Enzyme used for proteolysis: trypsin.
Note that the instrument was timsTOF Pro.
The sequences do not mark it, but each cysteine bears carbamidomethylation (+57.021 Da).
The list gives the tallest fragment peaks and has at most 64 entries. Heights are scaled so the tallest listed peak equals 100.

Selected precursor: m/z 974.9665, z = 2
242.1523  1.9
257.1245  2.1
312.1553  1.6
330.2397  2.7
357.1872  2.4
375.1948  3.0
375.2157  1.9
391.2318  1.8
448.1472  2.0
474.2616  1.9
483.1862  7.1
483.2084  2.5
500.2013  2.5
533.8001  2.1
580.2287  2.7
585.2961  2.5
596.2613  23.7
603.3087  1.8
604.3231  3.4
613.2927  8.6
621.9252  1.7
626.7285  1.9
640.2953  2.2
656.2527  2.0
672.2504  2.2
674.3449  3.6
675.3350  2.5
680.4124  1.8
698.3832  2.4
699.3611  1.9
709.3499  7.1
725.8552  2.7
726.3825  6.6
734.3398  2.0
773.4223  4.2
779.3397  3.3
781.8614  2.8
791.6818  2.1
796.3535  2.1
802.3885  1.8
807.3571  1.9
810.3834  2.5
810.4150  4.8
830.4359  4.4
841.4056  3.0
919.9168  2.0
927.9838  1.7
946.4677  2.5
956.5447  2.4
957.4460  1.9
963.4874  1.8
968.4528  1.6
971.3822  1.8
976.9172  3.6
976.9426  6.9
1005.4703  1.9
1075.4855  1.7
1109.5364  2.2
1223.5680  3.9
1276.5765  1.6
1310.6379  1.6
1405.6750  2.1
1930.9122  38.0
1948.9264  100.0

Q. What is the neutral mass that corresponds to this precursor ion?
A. By the relation M = (m/z − 1.00728) × 2, M is 1947.918 Da.

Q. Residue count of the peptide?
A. Residue count: 17.

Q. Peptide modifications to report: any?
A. Yes, it is modified: deamidation on Q16.

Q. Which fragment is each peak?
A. y3 +AQ[+0.9840]R at 375.1948, y4 +V at 474.2616, y5 +E at 603.3087, y6 +A at 674.3449, y7 +V at 773.4223, y8 +G at 830.4359, y11 +DYD at 1223.5680, b2 +QQ at 257.1245, b4 +DQ at 500.2013, b5 +L at 613.2927, b6 +I at 726.3825, b7 +D at 841.4056, y3-H2O at 357.1872, y5-H2O at 585.2961, b4-NH3 at 483.1862, b5-NH3 at 596.2613, b6-NH3 at 709.3499, a6 at 698.3832, prec at 1948.9264

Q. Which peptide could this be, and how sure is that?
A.
  QQDQLIDYDGVAEVAQ[+0.9840]R (confidence 95%)

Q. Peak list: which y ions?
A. y3, y4, y5, y6, y7, y8 and y11.